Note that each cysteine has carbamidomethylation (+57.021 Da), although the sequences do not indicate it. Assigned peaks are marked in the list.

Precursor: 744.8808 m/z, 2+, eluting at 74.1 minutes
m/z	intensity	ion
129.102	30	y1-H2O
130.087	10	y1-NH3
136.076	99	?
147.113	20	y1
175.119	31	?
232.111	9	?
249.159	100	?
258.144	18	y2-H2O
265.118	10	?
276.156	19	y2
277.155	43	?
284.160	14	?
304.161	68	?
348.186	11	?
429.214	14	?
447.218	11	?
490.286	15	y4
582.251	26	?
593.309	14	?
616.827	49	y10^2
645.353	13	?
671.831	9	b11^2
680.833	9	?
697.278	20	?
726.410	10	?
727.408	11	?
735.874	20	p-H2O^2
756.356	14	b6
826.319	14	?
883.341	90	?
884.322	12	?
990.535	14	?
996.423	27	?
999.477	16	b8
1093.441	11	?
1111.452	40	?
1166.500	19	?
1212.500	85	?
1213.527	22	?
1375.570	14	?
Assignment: [Formyl]-LDLRDDKDTIEK
Match confidence: 35%
Competing matches: anything else (confidence 65%)
Precursor neutral mass: 1487.747 Da

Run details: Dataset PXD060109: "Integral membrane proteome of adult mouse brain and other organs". Organism: Mus musculus. Experimental condition: genotype: wild type; material: spleen; extract: integral membrane fraction (carbonate-extracted); time: adult. The sample was digested using trypsin.